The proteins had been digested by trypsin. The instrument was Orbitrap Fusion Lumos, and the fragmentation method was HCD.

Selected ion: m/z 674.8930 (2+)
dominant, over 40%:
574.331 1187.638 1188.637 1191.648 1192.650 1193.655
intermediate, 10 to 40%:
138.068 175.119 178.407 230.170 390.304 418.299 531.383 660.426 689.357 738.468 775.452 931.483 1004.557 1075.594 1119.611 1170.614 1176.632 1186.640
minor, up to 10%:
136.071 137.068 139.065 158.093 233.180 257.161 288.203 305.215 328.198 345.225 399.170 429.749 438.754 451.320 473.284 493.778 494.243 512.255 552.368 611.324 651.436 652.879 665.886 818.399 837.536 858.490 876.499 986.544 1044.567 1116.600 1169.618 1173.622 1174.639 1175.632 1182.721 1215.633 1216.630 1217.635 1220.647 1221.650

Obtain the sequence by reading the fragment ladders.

Neutral mass 1347.771 Da (precursor m/z 674.8930, 2+).

y-ion series, C-terminus onward, starting at 19.018 (water plus a proton):
y1 175.119: +156.101 = R
y3 345.225: +170.106 = a gap that fits A + V, or G + L/I (order open)
y4 473.284: +128.059 = Q
y5 574.331: +101.047 = T
y6 689.357: +115.026 = D
y7 818.399: +129.042 = E
y8 931.483: +113.084 = L/I
Beyond the last y ion, up to the whole peptide (MH+): 417.30 = L/I with the terminal +304.21

Beginning at a proton (1.007), read the b ions from the N-terminus:
b1 418.299: +417.292 = L/I with the terminal +304.21
b2 531.383: +113.084 = L/I
b3 660.426: +129.043 = E
b4 775.452: +115.026 = D
b5 876.499: +101.047 = T
b6 1004.557: +128.058 = Q
b7 1075.594: +71.037 = A
Last b ion to MH+ minus water: 255.17 = a gap that fits R + V (order open)

Joining the ladders at b 1075.594 and y 175.119: 99.07 = V

The peptide matched here is (+304.21)-ILEDTQAVR; its mass is calculated as 1347.768 Da. The mass differences alone cannot distinguish L from I.

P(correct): 0.99
Annotated peaks: y(1) +R 175.119, y(3) +AV 345.225, y(4) +Q 473.284, y(5) +T 574.331, y(6) +D 689.357, y(7) +E 818.399, y(8) +L 931.483, b(1) +(+304.21)-I 418.299, b(2) +L 531.383, b(3) +E 660.426, b(4) +D 775.452, b(5) +T 876.499, b(6) +Q 1004.557, b(7) +A 1075.594, y(1)-NH3 158.093, y(2)-NH3 257.161, y(3)-NH3 328.198, b(5)-H2O 858.490, b(6)-H2O 986.544, a(1) 390.304, prec-H2O++ 665.886, whole tag 305.215